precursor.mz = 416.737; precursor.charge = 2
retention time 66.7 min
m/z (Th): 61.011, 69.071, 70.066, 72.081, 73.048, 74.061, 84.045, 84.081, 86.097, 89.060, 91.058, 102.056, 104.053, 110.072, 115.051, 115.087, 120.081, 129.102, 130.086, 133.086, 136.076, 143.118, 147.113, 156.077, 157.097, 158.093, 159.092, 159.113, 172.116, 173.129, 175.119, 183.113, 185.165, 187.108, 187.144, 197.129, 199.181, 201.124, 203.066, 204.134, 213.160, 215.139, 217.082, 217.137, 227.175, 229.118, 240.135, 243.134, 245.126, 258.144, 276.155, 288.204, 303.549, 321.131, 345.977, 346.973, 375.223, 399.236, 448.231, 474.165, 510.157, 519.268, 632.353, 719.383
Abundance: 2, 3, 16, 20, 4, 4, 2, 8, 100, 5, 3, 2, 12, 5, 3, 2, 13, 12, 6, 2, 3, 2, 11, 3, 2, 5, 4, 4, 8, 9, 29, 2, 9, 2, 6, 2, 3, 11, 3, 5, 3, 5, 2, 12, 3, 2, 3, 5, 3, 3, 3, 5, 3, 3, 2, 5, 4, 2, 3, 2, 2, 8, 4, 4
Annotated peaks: 175.119 y1+, 448.231 y3+, 519.268 y4+, 632.353 y5+, 719.383 y6+, 201.124 b2+, 158.093 y1-NH3+, 245.126 y2-NH3+, 183.113 b2-H2O+, 173.129 a2+, 86.097 imm. L/I, 159.092 imm. W
Peptide call: ISIAWSR, 99%
Molecular formula: C38H61N11O10
Explained intensity: 42%
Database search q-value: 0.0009
Protein's organism: Staphylococcus aureus
Observed mass: 831.459 Da

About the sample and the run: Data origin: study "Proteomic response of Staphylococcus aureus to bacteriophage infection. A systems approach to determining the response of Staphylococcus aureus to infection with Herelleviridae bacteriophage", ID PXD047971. The sample was obtained from Staphylococcus aureus. Recorded for this sample: strain: SA191REV (sequence type 239); material: cells; medium: LB. The digestion used trypsin. The instrument was Q Exactive HF.